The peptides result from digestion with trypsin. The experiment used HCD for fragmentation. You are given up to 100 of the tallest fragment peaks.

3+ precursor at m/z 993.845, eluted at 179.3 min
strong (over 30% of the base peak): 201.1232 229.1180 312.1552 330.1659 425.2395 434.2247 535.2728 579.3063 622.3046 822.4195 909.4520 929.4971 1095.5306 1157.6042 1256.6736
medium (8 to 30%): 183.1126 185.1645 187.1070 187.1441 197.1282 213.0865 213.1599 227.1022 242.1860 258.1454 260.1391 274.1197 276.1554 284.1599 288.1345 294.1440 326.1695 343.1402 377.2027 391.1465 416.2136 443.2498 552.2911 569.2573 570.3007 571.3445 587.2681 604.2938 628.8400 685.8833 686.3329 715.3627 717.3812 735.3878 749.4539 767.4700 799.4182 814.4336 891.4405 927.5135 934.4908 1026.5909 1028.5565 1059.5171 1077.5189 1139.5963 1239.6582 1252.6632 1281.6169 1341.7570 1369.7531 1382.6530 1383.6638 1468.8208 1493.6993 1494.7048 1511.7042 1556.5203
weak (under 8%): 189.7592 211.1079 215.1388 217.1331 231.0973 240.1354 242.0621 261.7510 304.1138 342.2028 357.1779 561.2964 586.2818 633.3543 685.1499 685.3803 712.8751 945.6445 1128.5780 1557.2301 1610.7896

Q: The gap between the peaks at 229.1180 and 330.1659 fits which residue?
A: Subtraction gives 101.0479, which matches the residue mass of threonine (T) (101.0477).

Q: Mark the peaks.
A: y9 909.4520, b11 1157.6042, y10 1095.5306, y6 622.3046, a2 201.1232, b2 229.1180, b12 1256.6736, y5 535.2728, y8 822.4195, y4 434.2247, b3 330.1659, b3-H2O 312.1552, b11 2+ 579.3063, b4-H2O 425.2395, b13 1369.7531, y7 735.3878, int(PVSSTD) 587.2681, b11-H2O 2+ 570.3007, y11 1281.6169, b12 2+ 628.8400, y3 377.2027, int(VL) 213.1599, y12 M+1 1383.6638, int(TW) 288.1345, int(VL-CO) 185.1645, y13 1511.7042, b11-H2O 1139.5963, y12 1382.6530, b7 767.4700, y2 276.1554, int(SSTD) 391.1465, int(PVS) 284.1599, int(TL-CO) 187.1441, y9-H2O 891.4405, y13-H2O M+1 1494.7048, y2-H2O 258.1454, b7-H2O 749.4539, y10-H2O 1077.5189, b4 443.2498, a13 1341.7570, y6-H2O 604.2938, b5 571.3445, y13-H2O 1493.6993, int(ET-H2O) 213.0865, y4-H2O 416.2136, b14 1468.8208, int(LK) 242.1860, int(WS) 274.1197, int(PV) 197.1282, int(VS) 187.1070, int(TW-CO) 260.1391, b17-NH3 2+ 934.4908, y7-H2O 717.3812, int(STD) 304.1138, b13 2+ 685.3803, b2-H2O 211.1079, int(ET) 231.0973, int(TL) 215.1388, int(LVE) 342.2028

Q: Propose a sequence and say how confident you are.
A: EVTLKPVSSTDVLVETWWSSISTGTEK - secure, 99%

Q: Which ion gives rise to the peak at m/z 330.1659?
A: m/z 330.1659 is due to b3, that is, the first 3 residues (EVT), charge 1+.

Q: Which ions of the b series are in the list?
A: b2, b3, b4, b5, b7, b11, b12, b13 and b14.

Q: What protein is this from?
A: 2-desacetyl-2-hydroxyethyl bacteriochlorophyllide A dehydrogenase (bchC, Q8KCJ7), residues 21 to 47.